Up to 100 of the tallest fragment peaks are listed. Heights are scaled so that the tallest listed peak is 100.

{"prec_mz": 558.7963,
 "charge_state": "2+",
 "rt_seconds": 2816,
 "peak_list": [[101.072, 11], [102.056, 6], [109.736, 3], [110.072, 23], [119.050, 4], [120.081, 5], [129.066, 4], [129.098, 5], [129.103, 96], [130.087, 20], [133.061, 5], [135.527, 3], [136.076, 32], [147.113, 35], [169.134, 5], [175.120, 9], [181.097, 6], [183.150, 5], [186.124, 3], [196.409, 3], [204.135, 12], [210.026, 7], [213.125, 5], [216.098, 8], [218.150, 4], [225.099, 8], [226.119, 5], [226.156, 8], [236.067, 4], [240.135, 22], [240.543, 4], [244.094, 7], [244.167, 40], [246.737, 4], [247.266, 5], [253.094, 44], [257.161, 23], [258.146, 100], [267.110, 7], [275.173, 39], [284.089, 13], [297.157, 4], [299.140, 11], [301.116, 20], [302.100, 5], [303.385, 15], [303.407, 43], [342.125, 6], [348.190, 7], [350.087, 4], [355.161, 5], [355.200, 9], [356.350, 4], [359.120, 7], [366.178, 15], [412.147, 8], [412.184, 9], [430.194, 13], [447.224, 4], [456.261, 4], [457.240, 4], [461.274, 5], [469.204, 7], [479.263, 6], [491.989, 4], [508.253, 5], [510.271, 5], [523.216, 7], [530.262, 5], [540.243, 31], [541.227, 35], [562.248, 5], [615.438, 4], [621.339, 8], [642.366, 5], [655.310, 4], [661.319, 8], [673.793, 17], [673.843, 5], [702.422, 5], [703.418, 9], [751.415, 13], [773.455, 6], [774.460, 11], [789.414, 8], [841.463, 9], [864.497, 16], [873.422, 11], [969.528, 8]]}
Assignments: 147.113 y1 +K | 244.167 y2 +P | 510.271 y4 +HE | 751.415 y6 +LQ | 864.497 y7 +L | 253.094 b2 +DH | 366.178 b3 +L | 479.263 b4 +L | 240.135 b4^2 | 873.422 b7 +QHE | 129.103 y1-H2O | 130.087 y1-NH3 | 226.156 y2-H2O | 355.200 y3-H2O | 225.099 a2 | 508.253 internal-LQHE | 101.072 Q immonium | 102.056 E immonium | 110.072 H immonium
Suggested sequence: DHLLQHEPK
Reliability: high
PTMs: none; Error: +5.1 ppm; Bonds covered: 6 of 8; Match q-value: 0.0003; Protein's organism: Drosophila melanogaster
Another precursor seems to contribute: M[+15.9949]GHAGAIISGGK, 2+, precursor 557.79. Ions: 204.135 y2 | 342.125 b3 | 348.190 y4 | 461.274 y5 | 702.422 y8 | 773.455 y9

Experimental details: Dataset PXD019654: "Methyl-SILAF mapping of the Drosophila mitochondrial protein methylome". Sample from Drosophila melanogaster. Protein digestion was performed with trypsin. Frag. method: HCD.